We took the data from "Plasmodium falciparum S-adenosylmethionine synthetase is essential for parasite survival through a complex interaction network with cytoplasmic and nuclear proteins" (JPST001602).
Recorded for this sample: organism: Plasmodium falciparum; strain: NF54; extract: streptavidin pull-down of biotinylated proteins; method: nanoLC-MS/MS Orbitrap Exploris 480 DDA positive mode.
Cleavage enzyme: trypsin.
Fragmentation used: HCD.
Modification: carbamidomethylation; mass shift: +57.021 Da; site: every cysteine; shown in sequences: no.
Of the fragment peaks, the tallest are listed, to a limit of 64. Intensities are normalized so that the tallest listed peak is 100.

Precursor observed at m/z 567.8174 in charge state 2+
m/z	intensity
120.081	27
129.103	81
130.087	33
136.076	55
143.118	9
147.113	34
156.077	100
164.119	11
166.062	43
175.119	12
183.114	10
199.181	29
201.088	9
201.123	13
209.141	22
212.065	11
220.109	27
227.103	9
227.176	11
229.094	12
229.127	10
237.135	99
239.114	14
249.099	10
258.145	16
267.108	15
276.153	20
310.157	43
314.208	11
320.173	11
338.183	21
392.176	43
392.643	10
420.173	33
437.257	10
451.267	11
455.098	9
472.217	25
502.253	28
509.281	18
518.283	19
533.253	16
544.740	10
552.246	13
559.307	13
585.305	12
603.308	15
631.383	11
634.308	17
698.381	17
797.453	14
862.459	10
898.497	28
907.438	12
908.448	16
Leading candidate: VHTVLISTQH [secure, 99%]
Mods: none; Formula: C50H83N15O15; Calculated mass: 1133.6193 Da; Precursor error: +0.8 ppm; Cleavages seen: 7 of 9; Observed mass: 1133.620 Da; Termini: one end was not made by the enzyme; Residues the ladder does not order: S7-Q9
Ion assignments:
156.08  y1
209.14  a2
237.14  b2
267.11  y2-NH3
314.21  int. TVL
320.17  b3-H2O
338.18  b3
451.27  int. HTVL
472.22  y4
509.28  y9-H2O(2+)
518.28  y9(2+)
559.31  precursor-NH3(2+)
585.31  y5
698.38  y6
797.45  y7
898.50  y8